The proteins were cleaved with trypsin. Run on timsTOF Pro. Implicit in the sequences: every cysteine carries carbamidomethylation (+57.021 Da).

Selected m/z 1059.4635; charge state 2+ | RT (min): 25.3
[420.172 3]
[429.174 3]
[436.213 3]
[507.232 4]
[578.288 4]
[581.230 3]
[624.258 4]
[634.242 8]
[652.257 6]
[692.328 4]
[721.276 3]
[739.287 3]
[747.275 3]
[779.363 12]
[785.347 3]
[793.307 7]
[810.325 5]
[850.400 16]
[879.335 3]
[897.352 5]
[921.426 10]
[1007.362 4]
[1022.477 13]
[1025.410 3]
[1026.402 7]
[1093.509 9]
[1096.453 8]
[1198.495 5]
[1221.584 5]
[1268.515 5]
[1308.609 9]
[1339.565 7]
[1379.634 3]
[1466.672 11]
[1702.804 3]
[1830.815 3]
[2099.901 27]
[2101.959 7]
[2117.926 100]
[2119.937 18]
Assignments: 2117.926 p, 850.400 y9, 1022.477 y11, 779.363 y8, 1466.672 y16, 921.426 y10, 1308.609 y14, 1093.509 y12, 634.242 b6-H2O, 1096.453 b11, 793.307 b8-NH3, 1339.565 b14, 652.257 b6, 1268.515 b13, 897.352 b9, 810.325 b8, 1221.584 y13, 692.328 y7, 624.258 a6, 578.288 y6, 1379.634 y15, 721.276 b7-H2O, 879.335 b9-H2O, 739.287 b7, 1025.410 b10, 436.213 y4
First choice: SNSEAYSASQATAASNAASSSR, 0.99
Calculated mass: 2116.9257 Da; Mass error: -6.3 ppm; Share of listed intensity explained: 74%; Cleavages seen: 12 of 21; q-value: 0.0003; Protein match: Fibroin 2A (A0A8K1SRZ6); Measured neutral mass: 2116.912 Da; Residues the ladder does not order: S1-Y6, S19-R22